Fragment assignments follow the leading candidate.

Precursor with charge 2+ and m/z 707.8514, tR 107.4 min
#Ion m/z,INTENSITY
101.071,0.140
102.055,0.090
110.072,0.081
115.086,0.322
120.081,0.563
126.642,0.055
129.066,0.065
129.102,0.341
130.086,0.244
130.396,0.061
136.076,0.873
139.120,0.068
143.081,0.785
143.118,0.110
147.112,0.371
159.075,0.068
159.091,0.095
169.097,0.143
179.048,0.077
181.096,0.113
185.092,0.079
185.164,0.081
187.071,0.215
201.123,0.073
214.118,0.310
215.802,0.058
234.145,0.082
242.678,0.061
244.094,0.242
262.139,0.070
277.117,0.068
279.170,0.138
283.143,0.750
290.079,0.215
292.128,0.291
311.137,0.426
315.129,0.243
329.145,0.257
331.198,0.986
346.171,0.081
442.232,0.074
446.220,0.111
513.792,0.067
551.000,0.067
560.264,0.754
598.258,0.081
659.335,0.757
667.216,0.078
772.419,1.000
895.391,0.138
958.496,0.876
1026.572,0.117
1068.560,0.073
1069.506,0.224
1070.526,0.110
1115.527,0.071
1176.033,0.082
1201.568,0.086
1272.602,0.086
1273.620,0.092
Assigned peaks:
y1 +K	147.112
y2 +S	234.145
y3 +P	331.198
y4 +D	446.220
y5 +N	560.264
y6 +V	659.335
y7 +L	772.419
y8 +W	958.496
y10 +DQ	1201.568
y11 +A	1272.602
b2 +AA	143.081
b3 +A	214.118
b4 +D	329.145
y1-H2O	129.102
y1-NH3	130.086
b4-H2O	311.137
a2	115.086
int(AD-CO)	159.075
int(PS)	185.092
int(AD)	187.071
int(DQ)	244.094
int(ADQ)	315.129
Imm-Q	101.071
Imm-W	159.091
Possible sequences:
1. AAADQWLVNDPSK: 99%
Modifications: none
Molecular formula: C62H95N17O21
Precursor mass error: -0.4 ppm
Backbone bonds with an ion: 11 of 12
Measured neutral mass: 1413.688 Da
Order taken from the database: none

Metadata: The sample originates from Homo sapiens. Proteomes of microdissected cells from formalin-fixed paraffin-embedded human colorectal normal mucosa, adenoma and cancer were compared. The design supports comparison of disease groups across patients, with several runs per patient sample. Experimental condition: material: colorectal tissue, microdissected cells (FFPE); clinical group: normal mucosa. Fragmentation = HCD.